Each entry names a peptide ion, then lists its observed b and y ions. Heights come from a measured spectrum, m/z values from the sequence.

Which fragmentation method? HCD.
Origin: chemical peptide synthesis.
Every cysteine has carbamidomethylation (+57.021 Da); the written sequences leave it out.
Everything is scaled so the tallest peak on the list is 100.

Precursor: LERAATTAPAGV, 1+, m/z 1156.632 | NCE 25
343.198 47 y_4
399.235 20 b_3
414.235 16 y_5
470.272 12 b_4
743.405 20 b_7
814.442 43 b_8
914.505 100 y_10
1039.553 15 b_11

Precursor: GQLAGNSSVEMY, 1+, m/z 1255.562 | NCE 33
182.081 19 y_1
186.087 100 b_2
299.171 89 b_3
313.122 25 y_2
370.208 34 b_4
541.273 35 b_6
628.305 31 b_7
715.337 15 b_8
814.405 13 b_9
943.448 16 b_10
957.398 8 y_9

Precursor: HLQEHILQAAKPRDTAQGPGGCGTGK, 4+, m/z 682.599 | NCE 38
147.113 11 y_1
204.134 25 y_2
251.150 36 b_2
305.182 13 y_3
323.159 100 b_5(2+)
362.203 17 y_4
367.169 14 y_8(2+)
379.209 8 b_3
379.701 40 b_6(2+)
436.243 16 b_7(2+)
500.272 20 b_8(2+)
508.251 38 b_4
522.234 8 y_5
535.791 10 b_9(2+)
571.309 3 b_10(2+)
579.255 11 y_6
636.277 14 y_7
645.310 84 b_5
646.682 3 b_17(3+)
657.334 6 y_20(3+)
665.689 4 b_18(3+)
729.841 25 y_15(2+)
733.330 22 y_8
740.715 4 y_22(3+)
758.394 16 b_6
783.729 3 y_23(3+)
790.351 26 y_9
793.889 7 y_16(2+)
826.415 3 y_24(3+)
829.407 20 y_17(2+)
864.110 3 y_25(3+)
864.926 27 y_18(2+)
871.478 9 b_7
905.490 3 b_16(2+)
918.410 3 y_10
928.955 22 y_19(2+)
969.519 4 b_17(2+)
985.497 20 y_20(2+)
998.030 4 b_18(2+)
1042.039 4 y_21(2+)
1090.495 3 y_12
1458.675 8 y_15

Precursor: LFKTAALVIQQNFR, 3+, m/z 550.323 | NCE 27
175.119 6 y_1
261.160 3 b_2
282.648 1 y_4(2+)
322.187 6 y_2
346.677 8 y_5(2+)
373.234 6 b_7(2+)
389.255 1 b_3
403.219 18 y_6(2+)
422.768 6 b_8(2+)
436.230 17 y_3
452.754 3 y_7(2+)
561.340 1 b_5
564.289 60 y_4
632.377 15 b_6
692.347 100 y_5
694.904 3 y_12(2+)
745.461 60 b_7
805.432 58 y_6
844.529 64 b_8
904.500 8 y_7
957.613 6 b_9
1085.672 1 b_10

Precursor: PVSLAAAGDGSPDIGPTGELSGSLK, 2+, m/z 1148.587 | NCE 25
147.113 4 y_1
197.128 6 b_2
260.197 7 y_2
284.160 15 b_3
347.229 4 y_3
397.245 17 b_4
404.250 13 y_4
468.282 30 b_5
491.282 17 y_5
539.319 35 b_6
604.366 11 y_6
610.356 33 b_7
667.377 8 b_8
733.409 2 y_7
782.404 25 b_9
790.430 6 y_8
839.426 6 b_10
879.431 3 y_19(2+)
914.950 2 y_20(2+)
926.458 30 b_11
950.468 2 y_21(2+)
988.531 13 y_10
1007.010 2 y_22(2+)
1045.552 52 y_11
1050.526 100 y_23(2+)
1138.537 8 b_13
1158.636 14 y_12
1251.622 15 b_14
1308.643 4 b_15
1370.716 56 y_14
1457.748 6 y_15
1514.770 18 y_16
1629.797 8 y_17
1686.818 24 y_18
1757.855 12 y_19
1828.892 9 y_20
1899.929 3 y_21

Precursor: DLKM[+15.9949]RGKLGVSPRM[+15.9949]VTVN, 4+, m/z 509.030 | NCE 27
133.061 83 y_1
229.118 2 b_2
232.129 6 y_2
401.229 1 b_11(3+)
423.237 3 b_7(2+)
479.779 3 b_8(2+)
508.289 10 b_9(2+)
534.625 2 b_14(3+)
557.824 3 b_10(2+)
567.648 22 b_15(3+)
601.331 100 b_16(3+)
601.340 100 b_11(2+)
602.334 13 y_16(3+)
634.354 50 b_17(3+)
850.969 2 b_15(2+)
901.492 14 b_16(2+)

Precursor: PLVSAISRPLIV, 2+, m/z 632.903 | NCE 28
118.086 2 y_1
211.144 100 b_2
231.170 7 y_2
310.213 46 b_3
397.245 13 b_4
412.753 4 b_8(2+)
441.307 13 y_4
461.279 2 b_9(2+)
468.282 18 b_5
478.300 1 y_9(2+)
517.821 24 b_10(2+)
527.835 2 y_10(2+)
574.364 39 b_11(2+)
581.366 10 b_6
584.377 1 y_11(2+)
597.408 9 y_5
668.398 3 b_7
684.440 33 y_6
797.524 30 y_7
824.499 15 b_8
868.561 21 y_8
955.594 69 y_9
1034.636 7 b_10
1054.662 56 y_10
1147.720 1 b_11
1167.746 7 y_11

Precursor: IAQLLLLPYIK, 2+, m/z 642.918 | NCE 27
147.113 34 y_1
185.128 25 b_2
313.187 87 b_3
426.271 31 b_4
520.313 100 y_4
539.355 27 b_5
633.397 59 y_5
652.439 26 b_6
746.481 96 y_6
859.565 98 y_7
972.649 47 y_8
1100.708 26 y_9

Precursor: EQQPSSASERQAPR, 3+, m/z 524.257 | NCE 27
175.119 1 y_1
258.108 4 b_2
272.172 1 y_2
314.188 1 y_5(2+)
343.209 1 y_3
378.709 1 y_6(2+)
386.167 2 b_3
422.225 3 y_7(2+)
457.744 3 y_8(2+)
471.267 1 y_4
501.260 5 y_9(2+)
544.776 6 y_10(2+)
593.302 100 y_11(2+)
627.369 1 y_5
657.331 22 y_12(2+)
721.361 1 y_13(2+)

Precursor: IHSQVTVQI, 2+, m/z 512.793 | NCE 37
132.102 72 y_1
251.150 100 b_2
260.160 24 y_2
333.682 30 b_6(2+)
338.182 35 b_3
466.241 64 b_4
565.309 63 b_5
666.357 45 b_6
765.425 15 b_7

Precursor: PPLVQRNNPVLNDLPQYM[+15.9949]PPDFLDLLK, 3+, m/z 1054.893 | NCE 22
147.113 7 y_1
260.197 3 y_2
373.281 6 y_3
407.265 2 b_4
460.259 3 b_8(2+)
488.308 3 y_4
529.300 7 y_9(2+)
558.320 10 b_10(2+)
602.818 3 y_10(2+)
614.862 16 b_11(2+)
671.883 7 b_12(2+)
684.349 4 y_11(2+)
729.397 58 b_13(2+)
748.460 6 y_6
785.939 94 b_14(2+)
796.905 100 y_13(2+)
834.465 4 b_15(2+)
853.447 11 y_14(2+)
898.494 22 b_16(2+)
919.511 5 b_8
980.026 24 b_17(2+)
1024.524 5 y_17(2+)
1053.544 72 b_18(2+)
1057.593 71 y_9
1115.632 5 b_10
1122.585 4 y_19(2+)
1204.628 11 y_10
1208.110 9 b_21(2+)
1228.716 4 b_11
1281.644 4 b_22(2+)
1338.186 4 b_23(2+)
1367.692 9 y_11
1395.700 7 b_24(2+)
1457.786 6 b_13
1570.870 31 b_14
1592.803 27 y_13

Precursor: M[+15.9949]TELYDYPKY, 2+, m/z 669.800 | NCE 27
182.081 8 y_1
249.090 66 b_2
310.176 23 y_2
378.133 32 b_3
407.229 100 y_3
481.237 2 y_7(2+)
491.217 18 b_4
570.292 43 y_4
579.263 2 b_9(2+)
654.280 5 b_5
685.319 34 y_5
769.307 14 b_6
848.383 72 y_6
932.371 6 b_7
961.467 55 y_7
1090.509 59 y_8
1191.557 19 y_9

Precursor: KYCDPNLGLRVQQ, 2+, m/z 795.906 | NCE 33
147.076 31 y_1
275.135 10 y_2
292.166 10 b_2
452.196 10 b_3
512.799 4 y_9(2+)
530.305 5 y_4
567.223 41 b_4
650.327 2 y_11(2+)
658.843 3 b_11(2+)
700.410 21 y_6
722.872 5 b_12(2+)
731.859 4 y_12(2+)
778.319 3 b_6
813.494 8 y_7
927.537 4 y_8
1024.590 100 y_9
1139.617 11 y_10
1299.647 14 y_11
1462.711 5 y_12